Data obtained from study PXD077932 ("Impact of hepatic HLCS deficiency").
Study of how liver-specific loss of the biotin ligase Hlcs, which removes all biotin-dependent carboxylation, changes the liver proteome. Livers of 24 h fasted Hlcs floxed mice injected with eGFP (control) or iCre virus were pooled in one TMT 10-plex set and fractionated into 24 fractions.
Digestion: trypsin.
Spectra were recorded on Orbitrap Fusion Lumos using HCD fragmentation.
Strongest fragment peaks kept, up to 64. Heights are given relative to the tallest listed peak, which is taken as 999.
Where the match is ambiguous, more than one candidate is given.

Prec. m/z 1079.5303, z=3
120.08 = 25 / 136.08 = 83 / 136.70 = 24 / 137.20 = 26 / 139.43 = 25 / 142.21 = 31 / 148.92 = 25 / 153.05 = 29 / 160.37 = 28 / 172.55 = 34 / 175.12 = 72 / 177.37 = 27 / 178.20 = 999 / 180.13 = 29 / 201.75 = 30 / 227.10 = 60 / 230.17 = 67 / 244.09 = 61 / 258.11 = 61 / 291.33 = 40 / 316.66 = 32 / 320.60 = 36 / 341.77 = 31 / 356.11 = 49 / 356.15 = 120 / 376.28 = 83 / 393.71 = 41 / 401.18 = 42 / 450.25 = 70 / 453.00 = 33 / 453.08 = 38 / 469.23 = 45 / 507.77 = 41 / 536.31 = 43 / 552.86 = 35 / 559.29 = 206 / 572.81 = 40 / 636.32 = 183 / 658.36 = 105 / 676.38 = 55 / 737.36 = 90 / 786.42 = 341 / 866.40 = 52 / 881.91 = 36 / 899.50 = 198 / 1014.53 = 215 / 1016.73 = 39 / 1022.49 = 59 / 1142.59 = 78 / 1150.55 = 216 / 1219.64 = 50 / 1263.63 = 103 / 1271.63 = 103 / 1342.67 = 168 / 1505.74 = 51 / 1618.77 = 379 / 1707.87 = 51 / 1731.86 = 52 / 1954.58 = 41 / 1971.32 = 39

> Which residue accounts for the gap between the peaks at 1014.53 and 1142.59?
Measured gap 128.06 versus residue mass 128.06: a match to glutamine (Q).

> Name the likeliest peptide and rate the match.
[+229.1629]-DVDVQIDQEAYLPEEIAGGVEIYNGDR
Estimated probability: 0.99

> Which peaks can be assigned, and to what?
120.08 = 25 [unknown] / 136.08 = 83 [imm Y] / 136.70 = 24 [unknown] / 137.20 = 26 [unknown] / 139.43 = 25 [unknown] / 142.21 = 31 [unknown] / 148.92 = 25 [unknown] / 153.05 = 29 [unknown] / 160.37 = 28 [unknown] / 172.55 = 34 [unknown] / 175.12 = 72 [y(1)+] / 177.37 = 27 [unknown] / 178.20 = 999 [unknown] / 180.13 = 29 [unknown] / 201.75 = 30 [unknown] / 227.10 = 60 [int PE] / 230.17 = 67 [cleaved tag] / 244.09 = 61 [int DQ] / 258.11 = 61 [int QE] / 291.33 = 40 [unknown] / 316.66 = 32 [unknown] / 320.60 = 36 [unknown] / 341.77 = 31 [unknown] / 356.11 = 49 [unknown] / 356.15 = 120 [int PEE] / 376.28 = 83 [unknown] / 393.71 = 41 [unknown] / 401.18 = 42 [unknown] / 450.25 = 70 [unknown] / 453.00 = 33 [unknown] / 453.08 = 38 [unknown] / 469.23 = 45 [int LPEE] / 507.77 = 41 [unknown] / 536.31 = 43 [unknown] / 552.86 = 35 [unknown] / 559.29 = 206 [b(3)+] / 572.81 = 40 [unknown] / 636.32 = 183 [unknown] / 658.36 = 105 [b(4)+] / 676.38 = 55 [unknown] / 737.36 = 90 [y(6)+] / 786.42 = 341 [b(5)+] / 866.40 = 52 [y(7)+] / 881.91 = 36 [unknown] / 899.50 = 198 [b(6)+] / 1014.53 = 215 [b(7)+] / 1016.73 = 39 [unknown] / 1022.49 = 59 [y(9)+] / 1142.59 = 78 [b(8)+] / 1150.55 = 216 [y(11)+] / 1219.64 = 50 [unknown] / 1263.63 = 103 [y(12)+] / 1271.63 = 103 [b(9)+] / 1342.67 = 168 [b(10)+] / 1505.74 = 51 [b(11)+] / 1618.77 = 379 [y(15)+] / 1707.87 = 51 [unknown] / 1731.86 = 52 [y(16)+] / 1954.58 = 41 [unknown] / 1971.32 = 39 [unknown]

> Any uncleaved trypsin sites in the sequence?
There are none.

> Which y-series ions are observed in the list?
y1, y6, y7, y9, y11, y12, y15 and y16.

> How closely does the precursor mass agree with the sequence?
Since the calculated m/z is 1079.5314, the error works out to -1.0 ppm.

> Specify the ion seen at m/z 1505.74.
What appears at m/z 1505.74 is b(11)+, namely the first 11 residues (DVDVQIDQEAY), charge 1+.